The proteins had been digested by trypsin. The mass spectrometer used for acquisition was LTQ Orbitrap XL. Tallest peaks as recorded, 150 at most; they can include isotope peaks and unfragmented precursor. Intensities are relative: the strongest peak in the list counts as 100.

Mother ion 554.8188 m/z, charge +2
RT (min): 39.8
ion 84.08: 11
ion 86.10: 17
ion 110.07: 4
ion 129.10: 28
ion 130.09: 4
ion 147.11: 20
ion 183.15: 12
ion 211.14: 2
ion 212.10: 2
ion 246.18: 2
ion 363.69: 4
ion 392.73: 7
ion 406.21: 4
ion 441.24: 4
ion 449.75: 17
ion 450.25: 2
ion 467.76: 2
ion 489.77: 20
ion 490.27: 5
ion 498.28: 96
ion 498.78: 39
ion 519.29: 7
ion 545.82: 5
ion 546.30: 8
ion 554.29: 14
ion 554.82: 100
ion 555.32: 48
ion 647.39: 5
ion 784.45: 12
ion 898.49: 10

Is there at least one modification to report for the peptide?
Yes, report carbamidomethylation on C7.

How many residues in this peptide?
Peptide length = 9 residues.

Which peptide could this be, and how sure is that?
LPNHKLC[Carbamidomethyl]VK
Probability correct: 99%

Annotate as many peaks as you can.
147.11 [y1 +K], 246.18 [y2 +V], 406.21 [y3 +C[Carbamidomethyl]], 519.29 [y4 +L], 647.39 [y5 +K], 784.45 [y6 +H], 392.73 [y6^2], 898.49 [y7 +N], 449.75 [y7^2], 498.28 [y8^2 +P], 211.14 [b2 +LP], 129.10 [y1-H2O], 130.09 [y1-NH3], 441.24 [y7-NH3^2], 489.77 [y8-NH3^2], 183.15 [a2], 545.82 [p-H2O^2], 546.30 [p-NH3^2], 554.82 [p^2], 212.10 [internal PN], 84.08 [immonium K-NH3], 86.10 [immonium L/I], 110.07 [immonium H], 490.27 [y8-NH3^2+i], 498.78 [y8^2+i], 555.32 [p^2+i]